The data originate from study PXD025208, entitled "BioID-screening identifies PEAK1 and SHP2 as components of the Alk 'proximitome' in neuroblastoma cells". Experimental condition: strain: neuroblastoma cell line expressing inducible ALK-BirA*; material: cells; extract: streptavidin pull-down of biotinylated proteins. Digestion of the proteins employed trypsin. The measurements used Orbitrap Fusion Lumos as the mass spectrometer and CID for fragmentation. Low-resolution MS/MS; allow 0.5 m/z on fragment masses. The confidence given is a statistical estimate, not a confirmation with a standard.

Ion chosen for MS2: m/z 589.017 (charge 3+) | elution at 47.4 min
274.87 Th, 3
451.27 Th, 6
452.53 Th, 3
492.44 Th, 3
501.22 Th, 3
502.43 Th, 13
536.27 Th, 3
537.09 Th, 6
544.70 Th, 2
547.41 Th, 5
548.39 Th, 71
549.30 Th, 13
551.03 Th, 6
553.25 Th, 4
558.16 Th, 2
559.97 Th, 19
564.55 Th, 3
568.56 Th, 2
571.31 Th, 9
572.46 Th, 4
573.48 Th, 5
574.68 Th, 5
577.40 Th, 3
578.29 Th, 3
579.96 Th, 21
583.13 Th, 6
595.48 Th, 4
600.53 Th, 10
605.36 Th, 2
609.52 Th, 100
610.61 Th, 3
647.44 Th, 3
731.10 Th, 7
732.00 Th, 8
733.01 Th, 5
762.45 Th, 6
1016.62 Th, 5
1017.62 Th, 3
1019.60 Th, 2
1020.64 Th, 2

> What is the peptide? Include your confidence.
AK(+304.21)GEVDVDVPK(+304.21)
Chance of being right: 0.98

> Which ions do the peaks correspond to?
y1 (451.27), b7++ (502.43), y2 (548.39), y2 M+1 (549.30), b8++ (559.97), b9-H2O++ (600.53), b9++ (609.52), y3 (647.44), y4 (762.45)

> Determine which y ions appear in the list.
y1, y2, y3 and y4.